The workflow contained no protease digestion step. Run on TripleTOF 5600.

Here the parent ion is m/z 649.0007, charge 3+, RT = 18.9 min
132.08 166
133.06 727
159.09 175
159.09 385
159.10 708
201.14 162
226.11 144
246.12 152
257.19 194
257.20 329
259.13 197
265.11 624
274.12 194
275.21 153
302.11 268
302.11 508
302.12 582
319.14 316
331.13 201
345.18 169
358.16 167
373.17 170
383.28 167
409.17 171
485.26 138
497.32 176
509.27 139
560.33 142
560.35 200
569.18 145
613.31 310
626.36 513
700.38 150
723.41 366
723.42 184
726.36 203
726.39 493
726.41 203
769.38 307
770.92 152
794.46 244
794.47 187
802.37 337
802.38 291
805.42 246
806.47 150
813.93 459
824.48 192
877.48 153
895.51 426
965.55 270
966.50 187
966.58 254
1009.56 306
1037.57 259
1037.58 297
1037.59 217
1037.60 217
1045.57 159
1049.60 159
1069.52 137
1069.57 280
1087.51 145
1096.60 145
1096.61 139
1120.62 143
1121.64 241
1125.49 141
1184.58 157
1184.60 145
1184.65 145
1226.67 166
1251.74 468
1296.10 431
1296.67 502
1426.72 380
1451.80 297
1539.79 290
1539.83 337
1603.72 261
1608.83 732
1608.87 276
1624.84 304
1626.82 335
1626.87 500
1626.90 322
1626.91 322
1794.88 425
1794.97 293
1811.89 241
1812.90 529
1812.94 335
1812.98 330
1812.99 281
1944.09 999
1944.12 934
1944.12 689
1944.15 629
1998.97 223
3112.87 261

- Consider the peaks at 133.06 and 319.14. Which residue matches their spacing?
  A residue mass of 186.08, that of tryptophan (W), matches the observed gap of 186.08.

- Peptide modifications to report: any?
  No, none.

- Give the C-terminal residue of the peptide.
  Asparagine (N).

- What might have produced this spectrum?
  AEQQRLKSQDLELSWN
Estimated probability: 0.99

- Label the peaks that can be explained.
  133.06 y1
159.09 Imm-W
302.11 y2-NH3
319.14 y2
331.13 internal SQD
358.16 internal DLE
613.31 b5
726.39 b6
805.42 b14-NH3²⁺
813.93 b14²⁺
1069.57 b9
1184.60 b10
1426.72 b12
1539.83 b13
1608.83 b14-H2O
1626.87 b14
1794.88 b15-H2O
1812.94 b15

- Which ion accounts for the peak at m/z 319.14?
  m/z: 319.14 | Ion: y2 | Description: the last 2 residues (WN), charge 1+

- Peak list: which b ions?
  b5, b6, b9, b10, b12, b13, b14 and b15.

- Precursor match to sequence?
  Taking 648.9973 as the calculated m/z, the error equals +5.2 ppm.